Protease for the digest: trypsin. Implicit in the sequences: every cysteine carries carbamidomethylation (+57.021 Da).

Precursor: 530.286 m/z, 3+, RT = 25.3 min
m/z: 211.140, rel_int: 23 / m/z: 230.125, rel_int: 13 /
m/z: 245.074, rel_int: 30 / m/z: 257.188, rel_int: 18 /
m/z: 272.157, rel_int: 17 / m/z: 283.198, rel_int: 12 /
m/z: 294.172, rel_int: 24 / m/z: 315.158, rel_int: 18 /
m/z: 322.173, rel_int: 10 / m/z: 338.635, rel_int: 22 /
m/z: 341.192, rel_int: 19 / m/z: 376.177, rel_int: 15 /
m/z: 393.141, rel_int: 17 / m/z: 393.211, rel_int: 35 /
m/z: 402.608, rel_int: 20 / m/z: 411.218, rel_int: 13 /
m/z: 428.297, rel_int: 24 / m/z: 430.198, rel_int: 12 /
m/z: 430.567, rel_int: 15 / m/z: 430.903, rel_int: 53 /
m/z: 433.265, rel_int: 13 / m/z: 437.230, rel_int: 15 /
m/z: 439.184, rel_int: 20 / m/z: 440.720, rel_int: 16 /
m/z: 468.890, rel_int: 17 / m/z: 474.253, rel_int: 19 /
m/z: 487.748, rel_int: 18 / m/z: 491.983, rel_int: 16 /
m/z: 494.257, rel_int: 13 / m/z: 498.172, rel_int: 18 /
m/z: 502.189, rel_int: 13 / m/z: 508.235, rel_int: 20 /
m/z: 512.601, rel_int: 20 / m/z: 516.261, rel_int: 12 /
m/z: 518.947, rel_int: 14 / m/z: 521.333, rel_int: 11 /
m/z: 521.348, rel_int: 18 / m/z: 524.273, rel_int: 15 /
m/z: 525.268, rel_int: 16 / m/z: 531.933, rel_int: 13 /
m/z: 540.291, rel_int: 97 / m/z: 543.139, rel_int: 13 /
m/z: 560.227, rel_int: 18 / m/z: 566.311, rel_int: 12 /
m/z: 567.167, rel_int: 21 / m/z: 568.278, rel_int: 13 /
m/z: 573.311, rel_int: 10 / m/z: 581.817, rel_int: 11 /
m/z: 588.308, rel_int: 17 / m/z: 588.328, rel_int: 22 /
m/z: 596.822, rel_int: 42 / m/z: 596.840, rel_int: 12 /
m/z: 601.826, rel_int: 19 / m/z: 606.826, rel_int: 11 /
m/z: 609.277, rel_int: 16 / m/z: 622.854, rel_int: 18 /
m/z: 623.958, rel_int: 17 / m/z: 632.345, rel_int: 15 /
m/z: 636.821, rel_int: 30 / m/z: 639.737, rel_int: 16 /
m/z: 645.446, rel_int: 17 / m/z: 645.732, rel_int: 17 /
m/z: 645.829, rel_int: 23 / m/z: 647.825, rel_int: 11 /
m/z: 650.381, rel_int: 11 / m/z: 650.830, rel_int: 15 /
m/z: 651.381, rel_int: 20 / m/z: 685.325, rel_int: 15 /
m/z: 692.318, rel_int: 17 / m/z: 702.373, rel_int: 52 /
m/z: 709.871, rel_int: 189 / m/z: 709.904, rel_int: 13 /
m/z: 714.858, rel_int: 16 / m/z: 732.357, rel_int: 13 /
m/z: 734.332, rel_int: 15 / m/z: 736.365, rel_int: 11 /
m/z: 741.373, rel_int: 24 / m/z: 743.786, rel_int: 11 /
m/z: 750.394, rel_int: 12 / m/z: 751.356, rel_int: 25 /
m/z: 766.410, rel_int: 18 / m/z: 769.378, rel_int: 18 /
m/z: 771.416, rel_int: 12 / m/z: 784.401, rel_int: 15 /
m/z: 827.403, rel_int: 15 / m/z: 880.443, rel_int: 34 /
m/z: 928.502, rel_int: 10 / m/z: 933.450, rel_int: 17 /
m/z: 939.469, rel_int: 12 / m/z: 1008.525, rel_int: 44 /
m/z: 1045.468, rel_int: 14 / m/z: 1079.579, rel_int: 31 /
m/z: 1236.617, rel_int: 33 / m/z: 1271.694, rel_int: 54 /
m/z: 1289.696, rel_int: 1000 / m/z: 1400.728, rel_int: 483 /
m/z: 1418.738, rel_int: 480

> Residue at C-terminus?
K, that is, lysine.

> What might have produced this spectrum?
GLEPLAKDDEFVKK, 0.99

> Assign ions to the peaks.
521.348 (y(4)) | 650.381 (y(5)) | 880.443 (y(7)) | 440.720 (y(7)^2) | 1008.525 (y(8)) | 1079.579 (y(9)) | 540.291 (y(9)^2) | 596.822 (y(10)^2) | 1289.696 (y(11)) | 1418.738 (y(12)) | 709.871 (y(12)^2) | 766.410 (y(13)^2) | 939.469 (b(9)) | 588.308 (y(10)-NH3^2) | 1271.694 (y(11)-H2O) | 1400.728 (y(12)-H2O) | 272.157 (a(3)) | 524.273 (parent-H2O^3) | 211.140 (int PL) | 245.074 (int DE) | 411.218 (int EPLA)

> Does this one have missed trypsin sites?
2 in total, after K7 and K13.

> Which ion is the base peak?
The ion y(11) accounts for m/z 1289.696: the last 11 residues (PLAKDDEFVKK), charge 1+.